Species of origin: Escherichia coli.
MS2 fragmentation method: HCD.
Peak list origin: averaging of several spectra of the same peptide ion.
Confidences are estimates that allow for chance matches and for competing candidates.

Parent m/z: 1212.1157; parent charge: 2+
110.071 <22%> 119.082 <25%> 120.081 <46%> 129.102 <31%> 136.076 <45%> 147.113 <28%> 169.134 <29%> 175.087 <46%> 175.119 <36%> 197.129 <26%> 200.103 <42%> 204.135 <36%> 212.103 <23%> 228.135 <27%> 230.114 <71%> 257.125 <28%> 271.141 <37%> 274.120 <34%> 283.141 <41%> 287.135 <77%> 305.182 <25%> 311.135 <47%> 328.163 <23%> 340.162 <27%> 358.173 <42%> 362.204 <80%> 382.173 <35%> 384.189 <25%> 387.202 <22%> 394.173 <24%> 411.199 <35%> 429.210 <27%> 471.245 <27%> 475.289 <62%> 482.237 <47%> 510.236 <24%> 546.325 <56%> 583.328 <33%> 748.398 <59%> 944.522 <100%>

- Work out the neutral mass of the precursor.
  The m/z less the proton mass (1.00728), all multiplied by 2, is 2422.217 Da.

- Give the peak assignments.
  147.113 [y1], 204.135 [y2], 305.182 [y3], 362.204 [y4], 475.289 [y5], 546.325 [y6], 748.398 [y7], 944.522 [y9], 230.114 [b2], 287.135 [b3], 358.173 [b4], 429.210 [b5], 129.102 [y1-H2O], 212.103 [b2-H2O], 340.162 [b4-H2O], 411.199 [b5-H2O], 482.237 [b6-H2O], 169.134 [int(PV-CO)], 197.129 [int(PV)], 200.103 [int(GAA)], 228.135 [int(GAV)], 257.125 [int(QGA)], 271.141 [int(GAAA)], 274.120 [int(W(+15.99)A)], 328.163 [int(QGAA)], 387.202 [int(W(+15.99)AI)], 583.328 [int(PVW(+15.99)AI)], 120.081 [F immonium], 136.076 [Y immonium]

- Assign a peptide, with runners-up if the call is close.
  * TQGAAAFEGAVIAYEPVW(+15.99)AIGTGK: very high

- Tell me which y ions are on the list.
  y1, y2, y3, y4, y5, y6, y7 and y9.